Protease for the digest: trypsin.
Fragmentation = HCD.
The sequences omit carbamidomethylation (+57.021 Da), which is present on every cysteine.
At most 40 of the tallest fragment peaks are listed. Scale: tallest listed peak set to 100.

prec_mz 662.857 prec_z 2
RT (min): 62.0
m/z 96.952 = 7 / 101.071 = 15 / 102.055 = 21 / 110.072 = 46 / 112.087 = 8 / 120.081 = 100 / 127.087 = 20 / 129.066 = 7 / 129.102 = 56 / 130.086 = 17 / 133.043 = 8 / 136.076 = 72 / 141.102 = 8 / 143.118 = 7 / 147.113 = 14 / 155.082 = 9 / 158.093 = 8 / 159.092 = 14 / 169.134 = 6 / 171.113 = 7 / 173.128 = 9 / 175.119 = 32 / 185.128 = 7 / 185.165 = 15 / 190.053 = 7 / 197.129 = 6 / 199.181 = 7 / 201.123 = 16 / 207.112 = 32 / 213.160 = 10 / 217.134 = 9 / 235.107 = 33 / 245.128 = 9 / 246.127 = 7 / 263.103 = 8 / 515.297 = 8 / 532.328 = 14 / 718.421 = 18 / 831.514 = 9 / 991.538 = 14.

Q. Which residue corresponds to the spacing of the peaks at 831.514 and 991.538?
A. Observed difference: 160.024. Matching residue: cysteine (C) with carbamidomethylation. Residue mass: 160.031.

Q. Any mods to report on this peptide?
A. No, none to report.

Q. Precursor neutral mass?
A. 1323.699 Da, from (m/z − 1.00728) × 2.

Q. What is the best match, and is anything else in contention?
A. AYVCLSVPFLR, confident

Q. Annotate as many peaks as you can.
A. imm. R-NH3 (112.087), imm. F (120.081), imm. C(cam) (133.043), imm. Y (136.076), y1-NH3 (158.093), internal VP-CO (169.134), internal LS-CO (173.128), y1 (175.119), internal VP (197.129), internal LS (201.123), a2 (207.112), internal PF-CO (217.134), b2 (235.107), internal PF (245.128), y4-NH3 (515.297), y4 (532.328), y6 (718.421), y7 (831.514), y8 (991.538)

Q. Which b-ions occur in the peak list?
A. b2.

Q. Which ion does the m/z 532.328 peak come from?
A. Identity of m/z 532.328: y4 - the last 4 residues (PFLR), charge 1+.

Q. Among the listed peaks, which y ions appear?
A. y1, y4, y6, y7 and y8.

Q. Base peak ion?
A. The peak at m/z 120.081 is the ion imm. F, which here means the immonium ion of phenylalanine.